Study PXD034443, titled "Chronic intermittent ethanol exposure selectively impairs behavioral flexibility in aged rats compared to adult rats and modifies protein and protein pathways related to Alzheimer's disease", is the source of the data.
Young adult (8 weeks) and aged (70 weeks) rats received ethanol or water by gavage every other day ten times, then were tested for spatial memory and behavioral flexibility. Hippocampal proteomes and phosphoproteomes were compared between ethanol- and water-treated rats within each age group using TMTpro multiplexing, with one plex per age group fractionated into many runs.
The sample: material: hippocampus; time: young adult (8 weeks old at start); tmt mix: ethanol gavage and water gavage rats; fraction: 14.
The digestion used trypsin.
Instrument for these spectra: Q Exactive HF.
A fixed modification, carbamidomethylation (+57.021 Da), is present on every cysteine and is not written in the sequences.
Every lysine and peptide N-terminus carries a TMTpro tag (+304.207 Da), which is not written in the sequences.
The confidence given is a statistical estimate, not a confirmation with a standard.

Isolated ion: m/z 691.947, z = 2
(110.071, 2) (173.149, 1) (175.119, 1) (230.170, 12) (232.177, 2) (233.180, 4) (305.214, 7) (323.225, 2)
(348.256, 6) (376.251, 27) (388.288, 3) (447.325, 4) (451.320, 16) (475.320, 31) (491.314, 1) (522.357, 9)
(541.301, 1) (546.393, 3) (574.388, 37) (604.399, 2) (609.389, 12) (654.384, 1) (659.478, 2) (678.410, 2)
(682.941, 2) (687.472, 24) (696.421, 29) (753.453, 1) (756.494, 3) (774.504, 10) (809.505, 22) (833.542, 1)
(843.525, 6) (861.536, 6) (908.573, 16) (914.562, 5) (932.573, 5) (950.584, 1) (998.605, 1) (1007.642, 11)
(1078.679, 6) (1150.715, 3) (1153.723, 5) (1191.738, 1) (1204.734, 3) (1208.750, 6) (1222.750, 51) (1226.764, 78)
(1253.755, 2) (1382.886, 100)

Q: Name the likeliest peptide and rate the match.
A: AVVISSAK
Assignment confidence: near certain, 99%

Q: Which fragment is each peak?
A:
m/z 305.214: whole tag
m/z 348.256: a1
m/z 376.251: b1
m/z 447.325: a2
m/z 451.320: y1
m/z 475.320: b2
m/z 522.357: y2
m/z 546.393: a3
m/z 574.388: b3
m/z 609.389: y3
m/z 659.478: a4
m/z 678.410: y4-H2O
m/z 682.941: p-H2O 2+
m/z 687.472: b4
m/z 696.421: y4
m/z 756.494: b5-H2O
m/z 774.504: b5
m/z 809.505: y5
m/z 833.542: a6
m/z 843.525: b6-H2O
m/z 861.536: b6
m/z 908.573: y6
m/z 914.562: b7-H2O
m/z 932.573: b7
m/z 1007.642: y7
m/z 1382.886: p

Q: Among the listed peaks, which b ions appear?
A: b1, b2, b3, b4, b5, b6 and b7.

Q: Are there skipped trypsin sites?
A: Count: 0.

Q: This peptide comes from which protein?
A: Diacylglycerol kinase (Dgkh, D3ZSZ6), residues 697 to 704 (other genes whose proteins hold it: 1).